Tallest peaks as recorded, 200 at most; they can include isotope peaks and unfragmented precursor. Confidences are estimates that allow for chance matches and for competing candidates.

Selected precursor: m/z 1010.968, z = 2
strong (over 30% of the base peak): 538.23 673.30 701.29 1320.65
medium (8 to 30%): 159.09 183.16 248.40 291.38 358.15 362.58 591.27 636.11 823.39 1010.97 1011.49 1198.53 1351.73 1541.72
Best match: DLS(+27.99)HGYPSAIEWVEFDK (25%) / (+27.99)-DLSHGYPSAIEWVEFDK (10%) / something else (65%)
Labelled peaks for the first candidate: 823.39: y6, 1320.65: y11, 538.23: b5, 701.29: b6 +Y, 1198.53: b11, 673.30: a6, 1010.97: p(2+), 358.15: int. HGY, 159.09: imm(W)

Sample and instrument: The biological material was derived from Caenorhabditis elegans. Conditions of this sample: material: whole worm lysate, RNA bait pulldown; time: gravid adult; medium: NGM plates with E. coli HB101. Protease: trypsin. Acquisition was done on Q Exactive. Peaks come from MaxQuant's processed lists, in which most multiply charged fragments are given as 1+.